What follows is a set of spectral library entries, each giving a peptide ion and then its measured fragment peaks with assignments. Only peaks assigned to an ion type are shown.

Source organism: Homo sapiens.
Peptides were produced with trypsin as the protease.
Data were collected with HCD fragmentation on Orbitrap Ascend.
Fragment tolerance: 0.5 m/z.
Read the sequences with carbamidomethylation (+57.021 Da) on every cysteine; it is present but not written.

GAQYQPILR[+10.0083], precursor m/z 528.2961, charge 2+
129.10 (134) = b2
136.11 (54) = Imm-Y
185.03 (168) = y1
257.07 (95) = b3
298.26 (91) = y2
402.18 (65) = b4-H2O
403.16 (83) = b4-NH3
420.25 (71) = b4
490.32 (127) = y4-H2O
508.35 (999) = y4
618.43 (56) = y5-H2O
619.40 (124) = y5-NH3
636.44 (288) = y5
799.56 (769) = y6
910.57 (158) = y7-NH3
927.57 (119) = y7
ID confidence: secure, 99%

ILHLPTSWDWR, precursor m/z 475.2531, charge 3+
159.00 (405) = Imm-W
175.14 (237) = y1
199.12 (296) = a2
361.18 (999) = y2
364.12 (879) = b3
477.26 (424) = b4
574.17 (239) = b5
662.30 (244) = y4
749.40 (246) = y5
ID confidence: probable, 90%

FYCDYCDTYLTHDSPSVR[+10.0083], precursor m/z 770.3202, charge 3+
185.12 (165) = y1
283.12 (999) = a2
311.09 (180) = b2
404.24 (140) = y7++
468.26 (276) = y4
469.23 (102) = y4 isotope
471.13 (107) = b3
555.31 (786) = y5
643.40 (235) = y11++
670.37 (432) = y6
700.97 (187) = y12++
772.34 (101) = y13-NH3++ or y13-H2O++
780.97 (496) = y13++
807.44 (605) = y7
808.42 (98) = y7 isotope
862.45 (542) = y14++
908.46 (800) = y8
909.41 (113) = y8 isotope
920.02 (519) = y15++
991.10 (271) = y16-H2O++
1000.00 (905) = y16++
1021.58 (427) = y9
1081.42 (103) = y17++
1184.56 (268) = y10
1285.62 (224) = y11
1400.61 (217) = y12
1560.68 (126) = y13
ID confidence: secure, 99%

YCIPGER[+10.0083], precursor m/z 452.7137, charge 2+
185.12 (181) = y1
296.12 (115) = a2 or y2-H2O
324.09 (349) = b2
443.72 (194) = precursor-H2O++
450.21 (180) = y4-H2O
468.23 (999) = y4
563.34 (234) = y5-H2O
581.32 (505) = y5
741.34 (251) = y6
ID confidence: secure, 99%